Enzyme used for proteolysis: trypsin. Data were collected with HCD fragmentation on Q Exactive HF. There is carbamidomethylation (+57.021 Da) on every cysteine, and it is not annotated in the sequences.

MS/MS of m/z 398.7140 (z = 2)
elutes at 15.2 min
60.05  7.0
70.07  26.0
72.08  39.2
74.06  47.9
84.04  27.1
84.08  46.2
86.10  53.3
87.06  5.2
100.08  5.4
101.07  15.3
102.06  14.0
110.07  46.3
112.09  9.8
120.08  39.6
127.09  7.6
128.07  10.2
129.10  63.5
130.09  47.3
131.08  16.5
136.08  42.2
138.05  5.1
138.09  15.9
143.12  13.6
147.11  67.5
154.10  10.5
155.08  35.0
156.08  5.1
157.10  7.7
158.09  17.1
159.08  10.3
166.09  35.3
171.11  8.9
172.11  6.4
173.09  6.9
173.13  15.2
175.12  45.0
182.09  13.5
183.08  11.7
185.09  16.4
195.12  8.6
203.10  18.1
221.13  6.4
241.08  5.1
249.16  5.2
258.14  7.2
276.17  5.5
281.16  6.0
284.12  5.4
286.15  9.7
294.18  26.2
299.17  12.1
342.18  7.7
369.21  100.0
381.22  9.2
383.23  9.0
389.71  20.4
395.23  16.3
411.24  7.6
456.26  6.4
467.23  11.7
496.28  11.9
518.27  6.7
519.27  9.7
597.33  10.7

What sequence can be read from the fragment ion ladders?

Precursor m/z 398.7140 at 2+ works out to 795.413 Da neutral mass.

y series (read from the C-terminus; start 19.018, water plus a proton):
y1 147.11: +128.09 = K
y2 294.18: +147.07 = F
y3 395.23: +101.05 = T
y4 496.28: +101.05 = T
y5 597.33: +101.05 = T
The gap from the last y ion to the whole peptide (MH+) is 199.09, which corresponds to a gap consistent with A + Q

These singly charged ions give only part of the sequence: (199.09 Da)TTTFK.

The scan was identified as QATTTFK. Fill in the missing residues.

199.09 Da is QA, whose residues add up to 199.096.
Peptide mass: 795.413 Da (calculated).

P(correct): 99%
What each peak is:
  74.06 imm. T
  84.04 imm. Q-NH3
  84.08 imm. K-NH3
  101.07 a1
  120.08 imm. F
  129.10 y1-H2O
  130.09 y1-NH3
  147.11 y1
  172.11 a2
  182.09 b2-H2O
  183.08 b2-NH3
  276.17 y2-H2O
  284.12 b3-NH3
  294.18 y2
  389.71 parent-H2O^2
  395.23 y3
  496.28 y4
  597.33 y5